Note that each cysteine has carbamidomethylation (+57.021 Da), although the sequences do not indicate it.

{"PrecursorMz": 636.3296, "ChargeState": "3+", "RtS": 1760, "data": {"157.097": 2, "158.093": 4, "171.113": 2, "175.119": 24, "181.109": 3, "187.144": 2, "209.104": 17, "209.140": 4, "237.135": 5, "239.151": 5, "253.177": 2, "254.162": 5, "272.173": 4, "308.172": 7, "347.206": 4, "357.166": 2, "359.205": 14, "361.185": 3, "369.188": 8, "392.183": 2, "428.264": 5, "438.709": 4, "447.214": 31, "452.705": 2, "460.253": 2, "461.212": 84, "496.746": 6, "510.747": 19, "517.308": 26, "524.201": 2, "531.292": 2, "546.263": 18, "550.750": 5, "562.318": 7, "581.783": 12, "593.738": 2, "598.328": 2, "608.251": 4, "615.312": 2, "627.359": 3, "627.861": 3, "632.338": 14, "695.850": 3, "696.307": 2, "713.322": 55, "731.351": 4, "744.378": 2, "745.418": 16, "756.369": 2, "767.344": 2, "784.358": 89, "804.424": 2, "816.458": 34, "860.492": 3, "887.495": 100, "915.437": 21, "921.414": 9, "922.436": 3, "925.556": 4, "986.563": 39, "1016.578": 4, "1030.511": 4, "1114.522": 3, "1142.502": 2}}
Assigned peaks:
158.09 y1-NH3
171.11 VA internal
175.12 y1
181.11 AH-CO internal
209.10 AH internal
237.14 b2-NH3
254.16 b2
308.17 AHV internal
357.17 b7++
369.19 b3
452.71 b9-NH3++
461.21 b9++
510.75 b10++
517.31 y4
546.26 b11++
562.32 y10++
581.78 b12++
615.31 y5-NH3
632.34 y5
713.32 b7
745.42 y6
756.37 a8
784.36 b8
816.46 y7
887.50 y8
921.41 b9
986.56 y9
What it could be:
* RPDSAADAHVAAIDTQLR, probability 99%
Molecular formula: C79H131N27O28
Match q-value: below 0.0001
Neutral mass: 1905.967 Da

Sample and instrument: The sample was obtained from Frankia alni ACN14a. Recorded for this sample: strain: ACN14a. Digestion: trypsin. Instrument | Q Exactive.